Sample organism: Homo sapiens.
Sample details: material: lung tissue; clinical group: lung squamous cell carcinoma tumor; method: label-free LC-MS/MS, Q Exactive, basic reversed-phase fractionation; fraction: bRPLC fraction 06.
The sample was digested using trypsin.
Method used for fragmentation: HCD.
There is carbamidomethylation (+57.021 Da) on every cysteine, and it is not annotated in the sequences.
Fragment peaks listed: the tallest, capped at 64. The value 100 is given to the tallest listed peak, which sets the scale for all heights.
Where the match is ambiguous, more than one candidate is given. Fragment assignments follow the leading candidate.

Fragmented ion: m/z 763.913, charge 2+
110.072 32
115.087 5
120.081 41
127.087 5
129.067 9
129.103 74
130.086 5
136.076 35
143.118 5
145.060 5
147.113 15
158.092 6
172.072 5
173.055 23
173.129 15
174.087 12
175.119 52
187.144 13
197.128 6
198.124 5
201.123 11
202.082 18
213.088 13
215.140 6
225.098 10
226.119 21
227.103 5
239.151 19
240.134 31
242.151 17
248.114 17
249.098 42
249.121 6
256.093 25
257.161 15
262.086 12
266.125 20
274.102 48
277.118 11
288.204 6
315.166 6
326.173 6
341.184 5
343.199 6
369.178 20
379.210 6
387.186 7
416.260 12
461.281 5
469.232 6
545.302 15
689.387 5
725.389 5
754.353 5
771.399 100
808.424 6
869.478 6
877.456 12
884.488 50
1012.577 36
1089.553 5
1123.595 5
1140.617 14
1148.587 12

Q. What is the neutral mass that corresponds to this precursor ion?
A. Mass (neutral) 1525.811 Da, computed as (m/z − 1.00728) × 2.

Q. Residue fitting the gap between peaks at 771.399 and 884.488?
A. The gap equals 113.089 and corresponds to leucine or isoleucine (L/I), which has a residue mass of 113.084.

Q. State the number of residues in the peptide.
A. Residues: 12.

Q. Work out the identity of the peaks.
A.
a1: 145.060
y1-NH3: 158.092
b1: 173.055
y1: 175.119
b2-H2O: 256.093
b2: 274.102
internal-TLQ: 343.199
b3-H2O: 369.178
b3: 387.186
y3: 416.260
y4: 545.302
y6: 771.399
y7: 884.488
y8: 1012.577
y9-NH3: 1123.595

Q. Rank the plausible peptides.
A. [+43.0058]-ETLQKLPEEIQR (prob. 99%)

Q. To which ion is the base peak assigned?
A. m/z 771.399, ion y6, the last 6 residues (PEEIQR), charge 1+.

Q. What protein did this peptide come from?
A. Mannosyl-oligosaccharide 1,2-alpha-mannosidase IA (MAN1A1, P33908), residues 137 to 148.